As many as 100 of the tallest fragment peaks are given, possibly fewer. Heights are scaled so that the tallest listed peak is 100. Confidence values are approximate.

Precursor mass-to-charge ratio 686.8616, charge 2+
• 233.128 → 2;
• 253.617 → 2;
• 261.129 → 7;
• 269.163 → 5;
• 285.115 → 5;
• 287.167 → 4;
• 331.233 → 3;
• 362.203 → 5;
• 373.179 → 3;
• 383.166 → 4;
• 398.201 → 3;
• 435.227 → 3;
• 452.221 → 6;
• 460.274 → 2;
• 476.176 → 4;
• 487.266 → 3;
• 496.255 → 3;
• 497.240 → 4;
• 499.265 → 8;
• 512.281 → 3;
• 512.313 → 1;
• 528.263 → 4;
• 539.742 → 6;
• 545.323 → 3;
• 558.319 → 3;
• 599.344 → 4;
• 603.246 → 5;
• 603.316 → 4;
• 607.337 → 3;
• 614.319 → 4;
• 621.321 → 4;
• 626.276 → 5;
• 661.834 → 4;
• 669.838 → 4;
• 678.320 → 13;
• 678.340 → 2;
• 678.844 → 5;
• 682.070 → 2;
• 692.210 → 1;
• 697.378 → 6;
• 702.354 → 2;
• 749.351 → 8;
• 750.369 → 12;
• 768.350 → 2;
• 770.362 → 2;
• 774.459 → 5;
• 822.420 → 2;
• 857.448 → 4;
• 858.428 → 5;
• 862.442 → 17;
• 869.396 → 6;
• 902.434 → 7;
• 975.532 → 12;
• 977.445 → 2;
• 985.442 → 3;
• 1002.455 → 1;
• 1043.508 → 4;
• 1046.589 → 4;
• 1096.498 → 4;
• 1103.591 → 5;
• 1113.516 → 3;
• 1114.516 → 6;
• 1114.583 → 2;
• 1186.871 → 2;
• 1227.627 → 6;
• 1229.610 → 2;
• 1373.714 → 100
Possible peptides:
* KGTTQSYFEALK, probability 0.90
Modified residues: none; Molecular formula: C62H97N15O20; Calculated mass: 1371.7034 Da; Precursor error: +3.8 ppm; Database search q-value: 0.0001; From protein: Multicopper oxidase with three cupredoxin domains (Includes cell division protein FtsP and spore coat protein CotA) (SAMN05444388_103173, A0A1M5KQG8); Location: 186-197; Measured neutral mass: 1371.709 Da; Order not fixed by the main ion series: K1-T3, T4-Q5, L11-K12
Fragment assignments: 269.163 is b3-H2O | 287.167 is b3 | 331.233 is y3 | 460.274 is y4 | 603.316 is b6 | 607.337 is y5 | 678.340 is p-NH3²⁺ | 749.351 is b7-NH3 | 857.448 is y7 | 1096.498 is b10-NH3 | 1113.516 is b10

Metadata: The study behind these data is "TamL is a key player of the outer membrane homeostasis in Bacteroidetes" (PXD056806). The biological source of the sample is Flavobacterium johnsoniae. Conditions of this sample: medium: CYE medium. Enzymatic digestion was performed using trypsin. Acquired on timsTOF Pro.